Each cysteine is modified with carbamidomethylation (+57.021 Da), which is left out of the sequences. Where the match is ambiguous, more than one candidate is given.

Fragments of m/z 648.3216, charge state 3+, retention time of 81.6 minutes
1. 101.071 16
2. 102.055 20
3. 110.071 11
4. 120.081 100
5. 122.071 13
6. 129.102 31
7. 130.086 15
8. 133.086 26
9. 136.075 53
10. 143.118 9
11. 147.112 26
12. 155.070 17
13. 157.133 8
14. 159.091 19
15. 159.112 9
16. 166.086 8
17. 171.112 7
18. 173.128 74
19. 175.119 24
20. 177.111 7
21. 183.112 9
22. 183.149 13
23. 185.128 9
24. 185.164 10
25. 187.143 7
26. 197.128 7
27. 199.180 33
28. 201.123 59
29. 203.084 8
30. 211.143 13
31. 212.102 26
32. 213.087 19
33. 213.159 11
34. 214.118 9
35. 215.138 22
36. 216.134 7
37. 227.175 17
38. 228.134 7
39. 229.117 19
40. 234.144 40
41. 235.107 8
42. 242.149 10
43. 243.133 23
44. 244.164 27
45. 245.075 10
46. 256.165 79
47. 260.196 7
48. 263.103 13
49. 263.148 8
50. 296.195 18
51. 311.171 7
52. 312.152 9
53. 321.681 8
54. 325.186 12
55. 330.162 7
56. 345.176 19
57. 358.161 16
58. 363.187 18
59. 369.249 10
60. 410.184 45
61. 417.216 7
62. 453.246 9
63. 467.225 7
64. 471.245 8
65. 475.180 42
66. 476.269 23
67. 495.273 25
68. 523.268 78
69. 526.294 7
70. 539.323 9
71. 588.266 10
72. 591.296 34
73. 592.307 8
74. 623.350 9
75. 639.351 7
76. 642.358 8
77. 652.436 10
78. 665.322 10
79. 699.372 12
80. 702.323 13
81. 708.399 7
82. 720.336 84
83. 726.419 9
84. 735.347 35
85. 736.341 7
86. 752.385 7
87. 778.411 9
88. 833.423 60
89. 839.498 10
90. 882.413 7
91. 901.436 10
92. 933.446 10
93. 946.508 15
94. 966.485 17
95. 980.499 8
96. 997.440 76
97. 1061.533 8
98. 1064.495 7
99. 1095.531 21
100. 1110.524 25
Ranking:
#1 [Formyl]-HLMLPDFDLLEDIESK	probable
Elemental formula: C87H135N19O29S
Calculated monoisotopic mass: 1941.9394 Da
Precursor error: +1.8 ppm
From protein: X-ray repair cross-complementing protein 5 (XRCC5, P13010)
Location: 82-97
Precursor neutral mass: 1941.943 Da
What each peak is:
imm E 102.055
imm H 110.071
imm F 120.081
y1-H2O 129.102
y1-NH3 130.086
y1 147.112
y2-H2O 216.134
y2 234.144
y3-H2O 345.176
internal-LED 358.161
y3 363.187
b3 410.184
y7^2+ 417.216
internal-DLLE 471.245
internal-PDFD 475.180
y4 476.269
a4 495.273
b4 523.268
internal-PDFDL 588.266
y5 591.296
y6-H2O 702.323
y6 720.336
b6 735.347
y7 833.423
b7 882.413
y8 946.508
b8 997.440
y9 1061.533
b9 1110.524

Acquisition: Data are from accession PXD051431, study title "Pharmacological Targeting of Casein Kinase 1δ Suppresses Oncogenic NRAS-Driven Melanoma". The origin of the sample is Homo sapiens. The study asks how oncogenic NRAS Q61 mutants are stabilised in melanoma and identifies CK1δ and the deubiquitinase USP46 as regulators. Tandem affinity purification coupled to mass spectrometry was used to find interactors of FLAG-S-tagged NRAS Q61R and USP46, compared with an empty vector control, in melanoma cells. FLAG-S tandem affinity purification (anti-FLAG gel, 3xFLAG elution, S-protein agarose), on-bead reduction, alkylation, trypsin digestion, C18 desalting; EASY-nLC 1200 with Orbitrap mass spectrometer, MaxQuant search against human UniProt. The sample: material: cells; treatment: bait: FLAG-S-USP46; extract: tandem affinity purification (anti-FLAG then S-protein). Digestion: trypsin. Tandem mass spectra were obtained on Q Exactive by means of HCD fragmentation.